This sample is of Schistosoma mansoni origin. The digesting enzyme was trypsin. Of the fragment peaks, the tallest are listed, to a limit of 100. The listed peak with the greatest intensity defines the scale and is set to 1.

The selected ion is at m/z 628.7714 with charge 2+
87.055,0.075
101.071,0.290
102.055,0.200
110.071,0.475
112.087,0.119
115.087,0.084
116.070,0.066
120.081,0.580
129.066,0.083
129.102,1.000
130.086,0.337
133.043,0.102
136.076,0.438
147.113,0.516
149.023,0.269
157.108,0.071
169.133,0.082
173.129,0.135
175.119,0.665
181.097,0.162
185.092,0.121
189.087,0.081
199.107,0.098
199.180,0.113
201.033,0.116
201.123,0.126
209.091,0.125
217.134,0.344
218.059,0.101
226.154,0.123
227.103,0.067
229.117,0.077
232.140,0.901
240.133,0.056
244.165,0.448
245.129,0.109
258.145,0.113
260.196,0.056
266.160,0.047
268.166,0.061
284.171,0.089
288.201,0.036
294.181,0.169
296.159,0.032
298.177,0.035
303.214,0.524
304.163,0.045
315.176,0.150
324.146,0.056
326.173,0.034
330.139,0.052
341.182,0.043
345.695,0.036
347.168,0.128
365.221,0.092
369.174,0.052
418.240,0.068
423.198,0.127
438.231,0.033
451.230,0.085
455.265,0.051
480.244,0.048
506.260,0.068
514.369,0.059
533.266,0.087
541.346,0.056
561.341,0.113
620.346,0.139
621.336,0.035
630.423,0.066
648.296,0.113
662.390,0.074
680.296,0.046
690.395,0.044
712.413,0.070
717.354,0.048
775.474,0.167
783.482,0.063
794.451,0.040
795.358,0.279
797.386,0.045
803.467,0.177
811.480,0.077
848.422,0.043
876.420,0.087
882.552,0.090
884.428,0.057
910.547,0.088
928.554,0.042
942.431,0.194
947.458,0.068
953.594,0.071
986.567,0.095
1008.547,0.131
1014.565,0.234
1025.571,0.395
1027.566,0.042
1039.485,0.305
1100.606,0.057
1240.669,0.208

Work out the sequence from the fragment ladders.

Precursor neutral mass is 1255.528 Da (m/z 628.7714, charge state 2+).

y series, read from the C-terminus, beginning at water plus a proton (19.018):
y1 175.119: +156.101 = R
y2 303.214: +128.095 = K
y3 418.240: +115.026 = D
y4 533.266: +115.026 = D
y5 648.296: +115.030 = D
y6 795.358: +147.062 = F
y7 942.431: +147.073 = F
y8 1039.485: +97.054 = P
From the last y ion to the whole peptide (MH+): 217.05 = maybe C(+57.02) + G; order not shown

These singly charged ions give only part of the sequence: [217.05]PFFDDDKR.

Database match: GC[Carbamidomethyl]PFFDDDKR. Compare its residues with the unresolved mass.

- GC[Carbamidomethyl]: calculated 217.052, observed 217.05
Total: 1255.529 Da calculated, 1255.528 Da from the precursor.

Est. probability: 99%
Explained peaks: immonium R-NH3 = 112.087; immonium F = 120.081; immonium C(cam) = 133.043; y1-H2O = 157.108; y1 = 175.119; b2 = 218.059; y2 = 303.214; y3 = 418.240; y4 = 533.266; y5 = 648.296; y6 = 795.358; y7 = 942.431; y8 = 1039.485